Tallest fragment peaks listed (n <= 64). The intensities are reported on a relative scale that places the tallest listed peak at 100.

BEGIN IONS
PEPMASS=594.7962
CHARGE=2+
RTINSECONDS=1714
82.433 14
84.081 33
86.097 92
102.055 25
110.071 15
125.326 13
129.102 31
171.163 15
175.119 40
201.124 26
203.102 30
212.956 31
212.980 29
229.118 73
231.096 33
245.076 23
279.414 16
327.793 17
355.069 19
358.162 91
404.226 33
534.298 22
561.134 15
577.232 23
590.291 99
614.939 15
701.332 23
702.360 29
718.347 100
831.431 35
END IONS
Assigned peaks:
86.097 → immonium L/I
102.055 → immonium E
175.119 → y1
201.124 → a2
229.118 → b2
245.076 → internal-DE
358.162 → b3
404.226 → y4
590.291 → y6
718.347 → y7
831.431 → y8
Best hit: LDELQGEAASR
Assignment confidence: 99%
Alternatives: none
PTMs: none
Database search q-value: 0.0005
Source protein: Golgin A3 (GOLGA3, A0AAA9SFD3)
Taxon: Bos taurus
Observed mass: 1187.578 Da
Residues whose order the peaks leave open: L1-D2, G6-E7, A8-S10

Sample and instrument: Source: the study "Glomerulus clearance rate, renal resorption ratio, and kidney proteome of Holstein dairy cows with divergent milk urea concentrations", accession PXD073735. Taxon: Bos taurus. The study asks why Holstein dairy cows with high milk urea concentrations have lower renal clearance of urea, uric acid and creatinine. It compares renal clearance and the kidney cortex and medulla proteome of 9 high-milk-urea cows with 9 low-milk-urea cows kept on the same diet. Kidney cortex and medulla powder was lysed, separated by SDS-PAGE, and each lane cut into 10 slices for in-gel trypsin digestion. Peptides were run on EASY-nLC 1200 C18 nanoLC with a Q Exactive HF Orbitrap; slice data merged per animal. Sample details: strain: German Holstein; material: kidney cortex and medulla; medium: total mixed ration, 15% crude protein. The proteins had been digested by trypsin. Measured on Q Exactive HF.